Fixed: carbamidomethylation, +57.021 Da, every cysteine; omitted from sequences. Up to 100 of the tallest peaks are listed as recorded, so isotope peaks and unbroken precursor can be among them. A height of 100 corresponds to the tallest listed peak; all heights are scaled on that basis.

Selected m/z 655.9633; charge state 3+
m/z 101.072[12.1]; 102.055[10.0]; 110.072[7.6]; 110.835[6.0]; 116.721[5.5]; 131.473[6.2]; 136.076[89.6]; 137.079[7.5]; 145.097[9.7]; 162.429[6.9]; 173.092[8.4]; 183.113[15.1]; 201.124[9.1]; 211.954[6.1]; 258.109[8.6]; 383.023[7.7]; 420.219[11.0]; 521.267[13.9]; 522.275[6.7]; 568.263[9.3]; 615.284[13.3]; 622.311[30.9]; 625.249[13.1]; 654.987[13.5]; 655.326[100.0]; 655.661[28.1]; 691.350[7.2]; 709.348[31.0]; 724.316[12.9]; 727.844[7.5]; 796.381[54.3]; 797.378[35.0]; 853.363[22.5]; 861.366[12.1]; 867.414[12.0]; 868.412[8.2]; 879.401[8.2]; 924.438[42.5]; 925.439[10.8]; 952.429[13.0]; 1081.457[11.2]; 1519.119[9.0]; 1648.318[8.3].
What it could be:
* TAQEYGAGTYGASSTTSTGR 0.90
Precursor error: -1.6 ppm
Backbone bonds with an ion: 8 of 19
Protein: Probable ATP-dependent RNA helicase DDX17 (DDX17, Q92841)
Location: 651-670
Measured neutral mass: 1964.868 Da
Labelled peaks:
- Imm-Y, 136.08
- y8, 796.38
- y10, 924.44
- y8 iso1, 797.38
- y7, 709.35
- y6, 622.31
- y5, 521.27
- Imm-Q, 101.07
- b9-H2O, 861.37
- y9, 867.41
- b11-H2O, 1081.46
- y4, 420.22
- y10 iso1, 925.44
- Imm-E, 102.06
- a2, 145.10
- int QE, 258.11
- b2, 173.09
- y9 iso1, 868.41
- Imm-Y iso1, 137.08
- y5 iso1, 522.28

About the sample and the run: Taxon: Homo sapiens. Conditions of this sample: method: Q Exactive, LC-MS/MS. The peptide ions were fragmented by HCD.